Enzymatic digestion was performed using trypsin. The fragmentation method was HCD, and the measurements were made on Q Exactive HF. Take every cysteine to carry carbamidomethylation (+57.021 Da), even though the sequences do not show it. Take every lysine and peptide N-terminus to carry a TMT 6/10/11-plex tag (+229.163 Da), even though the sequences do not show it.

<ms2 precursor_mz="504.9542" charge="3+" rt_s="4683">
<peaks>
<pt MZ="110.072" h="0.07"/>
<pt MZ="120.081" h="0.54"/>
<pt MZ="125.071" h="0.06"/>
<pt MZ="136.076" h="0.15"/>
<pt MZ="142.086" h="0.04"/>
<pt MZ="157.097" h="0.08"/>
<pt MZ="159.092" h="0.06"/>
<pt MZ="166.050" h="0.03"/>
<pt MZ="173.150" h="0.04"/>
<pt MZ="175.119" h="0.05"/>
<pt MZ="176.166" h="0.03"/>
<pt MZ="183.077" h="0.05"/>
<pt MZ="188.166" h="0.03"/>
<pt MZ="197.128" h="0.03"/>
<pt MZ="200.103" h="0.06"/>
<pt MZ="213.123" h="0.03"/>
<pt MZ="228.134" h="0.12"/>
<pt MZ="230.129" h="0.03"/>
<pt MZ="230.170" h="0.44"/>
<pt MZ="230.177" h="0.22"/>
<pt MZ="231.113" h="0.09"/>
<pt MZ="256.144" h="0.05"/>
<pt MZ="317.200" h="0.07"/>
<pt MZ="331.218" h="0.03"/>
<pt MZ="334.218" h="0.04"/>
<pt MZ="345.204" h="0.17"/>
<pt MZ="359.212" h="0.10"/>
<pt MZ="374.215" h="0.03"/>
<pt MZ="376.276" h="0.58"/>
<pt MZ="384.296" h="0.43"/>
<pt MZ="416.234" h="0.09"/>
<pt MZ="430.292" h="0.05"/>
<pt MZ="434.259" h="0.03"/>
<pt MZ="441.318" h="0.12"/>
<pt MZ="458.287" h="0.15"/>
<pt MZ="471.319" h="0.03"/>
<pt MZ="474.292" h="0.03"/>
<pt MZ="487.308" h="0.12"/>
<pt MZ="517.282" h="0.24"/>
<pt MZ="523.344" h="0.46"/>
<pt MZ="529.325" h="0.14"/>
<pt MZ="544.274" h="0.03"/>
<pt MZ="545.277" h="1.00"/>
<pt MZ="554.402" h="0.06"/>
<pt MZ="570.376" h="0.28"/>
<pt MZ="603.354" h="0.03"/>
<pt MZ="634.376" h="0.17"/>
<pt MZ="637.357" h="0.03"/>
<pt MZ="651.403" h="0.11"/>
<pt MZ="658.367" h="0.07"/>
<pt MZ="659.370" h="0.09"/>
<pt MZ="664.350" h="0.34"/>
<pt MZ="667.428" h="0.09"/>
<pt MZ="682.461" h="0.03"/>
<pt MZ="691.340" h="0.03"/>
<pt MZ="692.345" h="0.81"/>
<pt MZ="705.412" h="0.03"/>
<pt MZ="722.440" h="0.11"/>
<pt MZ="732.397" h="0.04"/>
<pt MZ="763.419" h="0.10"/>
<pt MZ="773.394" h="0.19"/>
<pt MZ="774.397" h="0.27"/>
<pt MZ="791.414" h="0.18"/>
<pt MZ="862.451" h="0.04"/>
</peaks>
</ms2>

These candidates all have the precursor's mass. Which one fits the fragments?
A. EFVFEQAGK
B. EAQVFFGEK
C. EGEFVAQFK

Answer: C

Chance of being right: 99%
Peaks accounted for:
mz,ion
376.28,y(1)
523.34,y(2)
651.40,y(3)
722.44,y(4)
359.21,b(1)
416.23,b(2)
545.28,b(3)
692.35,b(4)
791.41,b(5)
862.45,b(6)
634.38,y(3)-NH3
705.41,y(4)-NH3
331.22,a(1)
517.28,a(3)
664.35,a(4)
763.42,a(5)
200.10,int AQ
120.08,F immonium
230.17,tag ion